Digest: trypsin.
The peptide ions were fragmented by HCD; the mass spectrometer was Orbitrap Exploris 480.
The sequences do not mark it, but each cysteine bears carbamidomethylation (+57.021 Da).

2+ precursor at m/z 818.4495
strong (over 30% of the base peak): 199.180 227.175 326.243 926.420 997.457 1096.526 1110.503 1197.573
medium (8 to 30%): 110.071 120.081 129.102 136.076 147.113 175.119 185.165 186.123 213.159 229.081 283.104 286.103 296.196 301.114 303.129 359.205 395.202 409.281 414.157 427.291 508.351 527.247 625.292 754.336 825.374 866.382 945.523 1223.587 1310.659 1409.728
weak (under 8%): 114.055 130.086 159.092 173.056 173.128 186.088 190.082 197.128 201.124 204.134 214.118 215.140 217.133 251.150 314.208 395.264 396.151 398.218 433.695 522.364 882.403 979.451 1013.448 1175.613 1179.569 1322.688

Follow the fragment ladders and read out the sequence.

The neutral mass of the precursor (m/z 818.4495, 2+) is 1634.884 Da.

y ladder, read from the C-terminal end, beginning with water plus a proton (19.018):
y1 175.119: +156.101 = R
y3 395.202: +220.083 = maybe G + Y; order not shown
y5 625.292: +230.090 = maybe E + T, or M + V; order not shown
y6 754.336: +129.044 = E
y7 825.374: +71.038 = A
y8 926.420: +101.046 = T
y9 997.457: +71.037 = A
y10 1096.526: +99.069 = V
y11 1197.573: +101.047 = T
y12 1310.659: +113.086 = L/I
y13 1409.728: +99.069 = V
Mass difference, last y ion to MH+: 226.16 = perhaps L/I + L/I

Take a proton (1.007) as the start and read the b series from the N-terminus:
b2 227.175: +226.168 = perhaps L/I + L/I
b3 326.243: +99.068 = V

Reading, N- to C-terminus: [226.168]VLTVATAE[230.090][220.083]R (unresolved stretches are given as masses). Each L may be isoleucine.

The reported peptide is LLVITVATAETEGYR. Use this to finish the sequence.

The gap of 226.168 is LL, calculated 226.168.
The gap of 230.090 is TE, calculated 230.090.
The gap of 220.083 is GY, calculated 220.085.
Whole peptide: calculated 1634.888 Da, measured 1634.884.

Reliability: very high
Peak labels: imm Y (136.076), TV-CO internal (173.128), y_1 (175.119), LV-CO internal (185.165), IT-H2O internal (197.128), a_2 (199.180), TV internal (201.124), LV internal (213.159), IT internal (215.140), b_2 (227.175), VIT-H2O internal (296.196), VIT internal (314.208), b_3 (326.243), y_3 (395.202), LVIT internal (427.291), b_5-H2O (522.364), y_5 (625.292), y_6 (754.336), y_7 (825.374), y_8 (926.420), y_9-H2O (979.451), y_9 (997.457), y_10 (1096.526), y_11-H2O (1179.569), y_11 (1197.573), y_12 (1310.659), y_13 (1409.728)